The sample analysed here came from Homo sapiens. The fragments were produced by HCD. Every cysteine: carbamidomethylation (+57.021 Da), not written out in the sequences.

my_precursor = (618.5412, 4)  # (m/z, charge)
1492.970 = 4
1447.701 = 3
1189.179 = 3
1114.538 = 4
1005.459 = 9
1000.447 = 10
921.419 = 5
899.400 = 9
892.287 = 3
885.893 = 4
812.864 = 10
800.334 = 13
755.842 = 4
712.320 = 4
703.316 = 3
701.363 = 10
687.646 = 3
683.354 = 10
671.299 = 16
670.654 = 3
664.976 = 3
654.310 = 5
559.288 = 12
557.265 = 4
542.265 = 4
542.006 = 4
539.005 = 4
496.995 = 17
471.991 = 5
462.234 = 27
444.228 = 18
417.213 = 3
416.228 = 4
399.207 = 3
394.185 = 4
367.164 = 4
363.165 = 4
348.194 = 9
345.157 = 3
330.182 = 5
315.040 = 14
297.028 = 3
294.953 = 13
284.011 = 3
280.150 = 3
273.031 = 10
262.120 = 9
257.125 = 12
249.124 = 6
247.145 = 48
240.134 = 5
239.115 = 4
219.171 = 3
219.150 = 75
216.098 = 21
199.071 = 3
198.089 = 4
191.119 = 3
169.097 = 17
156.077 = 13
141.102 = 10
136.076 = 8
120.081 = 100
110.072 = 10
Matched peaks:
ion	m/z
imm. H	110.07
imm. F	120.08
imm. Y	136.08
PA-CO internal	141.10
y(1)	156.08
PA internal	169.10
TN-H2O internal	198.09
TN internal	216.10
a(2)	219.15
y(2)-H2O	239.12
PAA internal	240.13
b(2)	247.15
FT internal	249.12
y(2)	257.13
FN internal	262.12
b(3)-H2O	330.18
FTN-H2O internal	345.16
b(3)	348.19
FTN internal	363.17
y(3)	394.19
b(4)-H2O	444.23
b(4)	462.23
b(5)-NH3	542.27
y(9)^2	557.27
b(5)	559.29
y(11)^2	654.31
y(18)^3	670.65
y(5)	671.30
b(7)-H2O	683.35
b(7)	701.36
y(12)-NH3^2	703.32
y(6)	800.33
y(15)^2	885.89
y(7)	899.40
y(16)^2	921.42
y(8)	1000.45
y(18)^2	1005.46
Peptide matches:
1. VFTNPAAFNSN[Deamidated]GHLTVENYHTH [fairly high, 85%]
2. VFTNPAAFN[Deamidated]SNGHLTVENYHTH [very low, 15%]
Mods: deamidation on N11 | Precursor error: +2.2 ppm | Intensity explained: 79% | From protein: Pyridoxal phosphate phosphatase PHOSPHO2 (PHOSPHO2, Q8TCD6) | Location: 121-142 | Order not shown by the fragments: V1-F2, F8-N11, G12-H13, N18-Y19